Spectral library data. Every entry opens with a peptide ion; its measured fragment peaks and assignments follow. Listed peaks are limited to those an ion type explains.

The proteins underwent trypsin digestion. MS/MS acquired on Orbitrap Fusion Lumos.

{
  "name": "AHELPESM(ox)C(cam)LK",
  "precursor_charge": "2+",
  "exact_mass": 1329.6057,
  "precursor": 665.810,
  "masses": [110.071,129.102,147.113,181.108,209.103,260.198,267.108,320.134,338.145,362.182,380.195,420.223,451.228,590.295,654.290,719.333,783.349,816.389,862.370,880.388,929.469,993.475,1058.515,1104.508,1122.516,1195.571,1259.580],
  "heights": [859,419,686,1471,9482,307,745,685,10000,542,385,1117,2050,944,616,300,304,6768,514,6313,2360,1556,2878,444,2549,1024,991],
  "ann": ["H immonium","y1-H2O","y1","a2","b2","y2","internal-HE","b3-H2O","b3","internal-HEL-H2O","internal-HEL","y3","b4","y5-CH4SO","y5","y6-CH4SO","y6","y7-CH4SO","y7-H2O","y7","y8-CH4SO","y8","y9-CH4SO","y9-H2O","y9","y10-CH4SO","y10"]
}
Certainty: confident, 99%